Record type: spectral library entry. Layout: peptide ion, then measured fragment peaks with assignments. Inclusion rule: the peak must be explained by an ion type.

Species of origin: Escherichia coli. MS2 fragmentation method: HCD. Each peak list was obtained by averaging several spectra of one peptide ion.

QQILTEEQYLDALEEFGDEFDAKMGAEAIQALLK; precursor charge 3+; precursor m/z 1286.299
m/z = 352.20; height = 0.35; annotation = b(3)-H2O
m/z = 353.18; height = 1.00; annotation = b(3)-NH3
m/z = 370.21; height = 0.55; annotation = b(3)
m/z = 373.28; height = 0.15; annotation = y(3)
m/z = 444.32; height = 0.21; annotation = y(4)
m/z = 465.29; height = 0.24; annotation = b(4)-H2O
m/z = 466.27; height = 0.35; annotation = b(4)-NH3
m/z = 483.30; height = 0.15; annotation = b(4)
m/z = 567.32; height = 0.32; annotation = b(5)-NH3
m/z = 572.38; height = 0.23; annotation = y(5)
m/z = 672.40; height = 0.15; annotation = y(13)^2
m/z = 695.38; height = 0.12; annotation = b(6)-H2O
m/z = 696.37; height = 0.11; annotation = b(6)-NH3
m/z = 756.51; height = 0.17; annotation = y(7)
m/z = 824.42; height = 0.11; annotation = b(7)-H2O
m/z = 825.41; height = 0.13; annotation = b(7)-NH3
m/z = 867.96; height = 0.11; annotation = y(16)^2
m/z = 952.48; height = 0.12; annotation = b(8)-H2O
m/z = 953.99; height = 0.16; annotation = y(18)^2
m/z = 1013.61; height = 0.44; annotation = y(10)
m/z = 1027.52; height = 0.21; annotation = y(19)^2
m/z = 1092.05; height = 0.16; annotation = y(20)^2
m/z = 1115.54; height = 0.11; annotation = b(9)-H2O
m/z = 1116.53; height = 0.24; annotation = b(9)-NH3
m/z = 1144.65; height = 0.46; annotation = y(11)
m/z = 1156.57; height = 0.26; annotation = y(21)^2
m/z = 1213.11; height = 0.19; annotation = y(22)^2
m/z = 1248.63; height = 0.37; annotation = y(23)^2
m/z = 1272.74; height = 0.18; annotation = y(12)
m/z = 1280.30; height = 0.42; annotation = p-H2O^3
m/z = 1306.14; height = 0.39; annotation = y(24)^2
m/z = 1343.78; height = 0.48; annotation = y(13)
m/z = 1362.69; height = 0.39; annotation = y(25)^2
m/z = 1414.69; height = 0.11; annotation = b(12)-H2O
m/z = 1444.23; height = 0.36; annotation = y(26)^2
m/z = 1458.81; height = 0.17; annotation = y(14)
m/z = 1499.74; height = 0.23; annotation = y(27)-NH3^2
m/z = 1508.25; height = 0.16; annotation = y(27)^2
m/z = 1563.77; height = 0.12; annotation = y(28)-H2O^2
m/z = 1572.77; height = 0.29; annotation = y(28)^2
m/z = 1605.87; height = 0.14; annotation = y(15)
m/z = 1628.78; height = 0.13; annotation = y(29)-NH3^2
m/z = 1637.29; height = 0.24; annotation = y(29)^2
m/z = 1687.81; height = 0.42; annotation = y(30)^2
m/z = 1734.91; height = 0.21; annotation = y(16)
m/z = 1744.35; height = 0.27; annotation = y(31)^2
m/z = 1800.89; height = 0.16; annotation = y(32)^2
m/z = 1906.98; height = 0.27; annotation = y(18)
m/z = 2054.03; height = 0.20; annotation = y(19)
m/z = 2183.09; height = 0.12; annotation = y(20)
m/z = 2312.13; height = 0.12; annotation = y(21)
Match probability: 0.99

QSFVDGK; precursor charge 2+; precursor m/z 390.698
m/z = 101.07; height = 0.13; annotation = a(1)
m/z = 101.11; height = 0.04; annotation = imm K
m/z = 120.08; height = 1.00; annotation = imm F
m/z = 129.10; height = 0.68; annotation = y(1)-H2O
m/z = 130.09; height = 0.24; annotation = y(1)-NH3
m/z = 147.11; height = 0.32; annotation = y(1)
m/z = 186.12; height = 0.16; annotation = y(2)-H2O
m/z = 187.11; height = 0.09; annotation = y(2)-NH3
m/z = 188.10; height = 0.04; annotation = a(2)
m/z = 198.09; height = 0.25; annotation = b(2)-H2O
m/z = 199.07; height = 0.07; annotation = b(2)-NH3
m/z = 204.13; height = 0.98; annotation = y(2)
m/z = 207.11; height = 0.10; annotation = int. SF-CO
m/z = 216.10; height = 0.03; annotation = b(2)
m/z = 219.15; height = 0.14; annotation = int. FV-CO
m/z = 235.11; height = 0.05; annotation = int. SF
m/z = 247.14; height = 0.04; annotation = int. FV
m/z = 301.15; height = 0.08; annotation = y(3)-H2O
m/z = 302.13; height = 0.03; annotation = y(3)-NH3
m/z = 319.16; height = 0.59; annotation = y(3)
m/z = 345.15; height = 0.14; annotation = b(3)-H2O
m/z = 346.14; height = 0.03; annotation = b(3)-NH3
m/z = 362.17; height = 0.03; annotation = int. FVD
m/z = 381.69; height = 0.17; annotation = p-H2O^2
m/z = 400.22; height = 0.05; annotation = y(4)-H2O
m/z = 418.23; height = 0.29; annotation = y(4)
m/z = 444.22; height = 0.10; annotation = b(4)-H2O
m/z = 559.25; height = 0.18; annotation = b(5)-H2O
m/z = 565.30; height = 0.14; annotation = y(5)
m/z = 616.27; height = 0.03; annotation = b(6)-H2O
m/z = 634.29; height = 0.02; annotation = b(6)
m/z = 652.33; height = 0.06; annotation = y(6)
Match probability: 0.99

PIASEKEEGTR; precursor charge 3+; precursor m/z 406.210
m/z = 86.10; height = 0.99; annotation = imm L/I
m/z = 102.06; height = 0.17; annotation = imm E
m/z = 112.09; height = 0.02; annotation = imm R-NH3
m/z = 157.13; height = 0.11; annotation = int. IA-CO
m/z = 158.09; height = 0.04; annotation = y(1)-NH3
m/z = 175.12; height = 0.16; annotation = y(1)
m/z = 183.15; height = 1.00; annotation = a(2)
m/z = 185.13; height = 0.09; annotation = int. IA
m/z = 189.09; height = 0.03; annotation = int. SE-CO
m/z = 211.14; height = 0.21; annotation = b(2)
m/z = 217.08; height = 0.03; annotation = int. SE
m/z = 276.17; height = 0.03; annotation = y(2)
m/z = 282.18; height = 0.07; annotation = b(3)
m/z = 333.19; height = 0.27; annotation = y(3)
m/z = 351.67; height = 0.04; annotation = y(6)-NH3^2
m/z = 360.19; height = 0.16; annotation = y(6)^2
m/z = 369.21; height = 0.02; annotation = b(4)
m/z = 415.70; height = 0.10; annotation = y(7)-H2O^2
m/z = 424.71; height = 0.07; annotation = y(7)^2
m/z = 444.22; height = 0.04; annotation = y(4)-H2O
m/z = 459.22; height = 0.05; annotation = y(8)-H2O^2
m/z = 462.23; height = 0.33; annotation = y(4)
m/z = 468.23; height = 0.37; annotation = y(8)^2
m/z = 494.74; height = 0.20; annotation = y(9)-H2O^2
m/z = 503.74; height = 0.80; annotation = y(9)^2
m/z = 551.28; height = 0.06; annotation = y(10)-H2O^2
m/z = 560.29; height = 0.28; annotation = y(10)^2
m/z = 573.26; height = 0.06; annotation = y(5)-H2O
m/z = 591.27; height = 0.48; annotation = y(5)
m/z = 719.37; height = 0.20; annotation = y(6)
m/z = 848.41; height = 0.09; annotation = y(7)
m/z = 935.44; height = 0.13; annotation = y(8)
m/z = 1006.48; height = 0.04; annotation = y(9)
Match probability: 0.99

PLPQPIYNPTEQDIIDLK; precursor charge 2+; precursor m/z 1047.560
m/z = 147.11; height = 0.25; annotation = y(1)
m/z = 183.15; height = 0.78; annotation = a(2)
m/z = 244.09; height = 0.08; annotation = int. QD
m/z = 260.20; height = 0.46; annotation = y(2)
m/z = 278.11; height = 0.10; annotation = int. YN
m/z = 308.20; height = 0.12; annotation = b(3)
m/z = 323.17; height = 0.13; annotation = int. PQP
m/z = 374.21; height = 0.20; annotation = int. PIY
m/z = 375.22; height = 0.28; annotation = y(3)
m/z = 488.31; height = 0.15; annotation = y(4)
m/z = 571.24; height = 0.23; annotation = int. PTEQD
m/z = 586.31; height = 0.08; annotation = y(10)^2
m/z = 601.39; height = 0.16; annotation = y(5)
m/z = 684.32; height = 0.13; annotation = int. PTEQDI
m/z = 716.42; height = 0.09; annotation = y(6)
m/z = 809.46; height = 0.12; annotation = b(7)
m/z = 829.94; height = 0.57; annotation = y(14)^2
m/z = 844.48; height = 0.12; annotation = y(7)
m/z = 923.50; height = 0.09; annotation = b(8)
m/z = 933.98; height = 0.09; annotation = y(16)-NH3^2
m/z = 942.49; height = 0.40; annotation = y(16)^2
m/z = 973.52; height = 0.08; annotation = y(8)
m/z = 1171.62; height = 0.94; annotation = y(10)
m/z = 1285.66; height = 0.45; annotation = y(11)
m/z = 1448.73; height = 0.41; annotation = y(12)
m/z = 1658.87; height = 1.00; annotation = y(14)
Match probability: 0.99

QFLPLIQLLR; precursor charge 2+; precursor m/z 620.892
m/z = 86.10; height = 0.58; annotation = imm L/I
m/z = 101.07; height = 0.04; annotation = a(1)
m/z = 120.08; height = 0.11; annotation = imm F
m/z = 158.09; height = 0.02; annotation = y(1)-NH3
m/z = 175.12; height = 0.12; annotation = y(1)
m/z = 248.14; height = 0.27; annotation = a(2)
m/z = 258.12; height = 0.25; annotation = b(2)-H2O
m/z = 259.11; height = 0.05; annotation = b(2)-NH3
m/z = 276.13; height = 0.22; annotation = b(2)
m/z = 288.20; height = 0.03; annotation = y(2)
m/z = 371.21; height = 0.11; annotation = b(3)-H2O
m/z = 372.19; height = 0.07; annotation = b(3)-NH3
m/z = 389.22; height = 0.17; annotation = b(3)
m/z = 401.29; height = 0.03; annotation = y(3)
m/z = 426.79; height = 0.16; annotation = y(7)^2
m/z = 452.29; height = 0.04; annotation = int. PLIQ
m/z = 469.24; height = 0.02; annotation = b(4)-NH3
m/z = 483.33; height = 0.02; annotation = y(8)^2
m/z = 512.32; height = 0.02; annotation = y(4)-NH3
m/z = 529.35; height = 0.11; annotation = y(4)
m/z = 611.89; height = 0.12; annotation = p-H2O^2
m/z = 642.43; height = 0.16; annotation = y(5)
m/z = 755.51; height = 0.10; annotation = y(6)
m/z = 835.54; height = 0.03; annotation = y(7)-NH3
m/z = 852.57; height = 1.00; annotation = y(7)
m/z = 965.65; height = 0.22; annotation = y(8)
m/z = 1112.72; height = 0.03; annotation = y(9)
Match probability: 0.99

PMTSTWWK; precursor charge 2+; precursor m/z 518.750
m/z = 74.06; height = 0.12; annotation = imm T
m/z = 84.08; height = 0.28; annotation = imm K-NH3
m/z = 104.05; height = 0.16; annotation = imm M
m/z = 129.10; height = 0.34; annotation = y(1)-H2O
m/z = 130.09; height = 0.27; annotation = y(1)-NH3
m/z = 147.11; height = 0.40; annotation = y(1)
m/z = 159.09; height = 0.66; annotation = imm W
m/z = 201.11; height = 1.00; annotation = a(2)
m/z = 229.10; height = 0.36; annotation = b(2)
m/z = 316.17; height = 0.07; annotation = y(2)-NH3
m/z = 330.15; height = 0.11; annotation = b(3)
m/z = 333.19; height = 0.49; annotation = y(2)
m/z = 345.17; height = 0.05; annotation = y(5)-H2O^2
m/z = 500.22; height = 0.05; annotation = b(5)-H2O
m/z = 509.74; height = 0.10; annotation = p-H2O^2
m/z = 620.32; height = 0.08; annotation = y(4)
m/z = 707.35; height = 0.13; annotation = y(5)
m/z = 808.40; height = 0.59; annotation = y(6)
m/z = 921.43; height = 0.08; annotation = y(7)-H2O
m/z = 939.44; height = 0.37; annotation = y(7)
Match probability: 0.99